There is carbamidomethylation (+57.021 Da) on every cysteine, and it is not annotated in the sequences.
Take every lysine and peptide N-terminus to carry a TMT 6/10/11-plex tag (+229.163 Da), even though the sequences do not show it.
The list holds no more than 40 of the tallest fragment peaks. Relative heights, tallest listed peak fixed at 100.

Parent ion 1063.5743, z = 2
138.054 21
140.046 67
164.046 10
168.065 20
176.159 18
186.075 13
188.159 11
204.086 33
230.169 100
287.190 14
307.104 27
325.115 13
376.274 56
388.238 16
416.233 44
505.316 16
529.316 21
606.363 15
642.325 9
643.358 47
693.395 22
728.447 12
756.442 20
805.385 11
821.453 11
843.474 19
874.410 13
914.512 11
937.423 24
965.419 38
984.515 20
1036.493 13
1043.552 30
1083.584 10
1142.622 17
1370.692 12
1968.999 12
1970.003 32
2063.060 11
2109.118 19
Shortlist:
#1 GELNLSAEVYQSTEK | near certain
Monoisotopic mass: 2125.1309 Da
Bond coverage: 14 of 14
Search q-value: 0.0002
Species: Nematostella vectensis
Assigned peaks:
376.274	y1 +K
505.316	y2 +E
606.363	y3 +T
693.395	y4 +S
821.453	y5 +Q
984.515	y6 +Y
1083.584	y7 +V
1370.692	y10 +SAE
287.190	b1 +G
416.233	b2 +E
529.316	b3 +L
643.358	b4 +N
756.442	b5 +L
843.474	b6 +S
914.512	b7 +A
1043.552	b8 +E
1142.622	b9 +V
388.238	a2
728.447	a5
230.169	whole tag

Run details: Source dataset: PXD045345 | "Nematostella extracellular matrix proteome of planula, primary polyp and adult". The sample derives from Nematostella vectensis. Mesoglea decellularized with N-lauryl-sarcosinate and water washes; proteins solubilized in 1 M DTT at 90 °C, TCA precipitated, SP3 trypsin digestion, TMT10plex labelling pooled as TMT9plex, offline high pH RP fractionation, LC-MS/MS on Q Exactive. Recorded for this sample: material: decellularized mesoglea (extracellular matrix). Protein digestion was performed with trypsin. Spectrometer: Q Exactive.